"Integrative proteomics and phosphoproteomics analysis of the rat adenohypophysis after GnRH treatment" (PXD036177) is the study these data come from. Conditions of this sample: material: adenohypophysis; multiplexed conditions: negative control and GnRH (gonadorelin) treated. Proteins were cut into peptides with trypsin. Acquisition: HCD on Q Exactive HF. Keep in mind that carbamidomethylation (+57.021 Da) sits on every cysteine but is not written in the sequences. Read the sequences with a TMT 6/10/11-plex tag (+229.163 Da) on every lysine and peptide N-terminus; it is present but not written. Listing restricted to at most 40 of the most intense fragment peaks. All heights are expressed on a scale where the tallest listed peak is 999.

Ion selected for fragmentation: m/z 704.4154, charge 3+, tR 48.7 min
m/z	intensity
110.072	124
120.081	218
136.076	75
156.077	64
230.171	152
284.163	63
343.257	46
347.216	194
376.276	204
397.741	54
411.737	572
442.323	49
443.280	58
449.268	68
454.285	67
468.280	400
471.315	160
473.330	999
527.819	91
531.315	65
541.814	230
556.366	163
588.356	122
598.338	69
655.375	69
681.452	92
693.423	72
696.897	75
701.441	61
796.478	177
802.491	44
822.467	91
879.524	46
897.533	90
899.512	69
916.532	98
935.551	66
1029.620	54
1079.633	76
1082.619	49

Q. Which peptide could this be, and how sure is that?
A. {"NVIHELFLNTLDPK": "firm, 99%"}

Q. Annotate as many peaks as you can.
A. imm. H 110.072, imm. F 120.081, whole tag 230.171, b4++ 347.216, y1 376.276, b5++ 411.737, b2 443.280, b6++ 468.280, y2 473.330, b7++ 541.814, b3 556.366, y3 588.356, b9++ 655.375, b4 693.423, b10-H2O++ 696.897, y4 701.441, y5 802.491, b5 822.467, y6-NH3 899.512, y6 916.532, b6 935.551, y7 1029.620, b7 1082.619

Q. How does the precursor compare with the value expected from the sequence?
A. That is an error of +2.4 ppm, since the calculated m/z is 704.4137.

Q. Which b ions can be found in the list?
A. b2, b3, b4, b5, b6, b7 and b9.

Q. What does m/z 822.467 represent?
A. The ion at m/z 822.467 is b5, corresponding to the first 5 residues (NVIHE), charge 1+.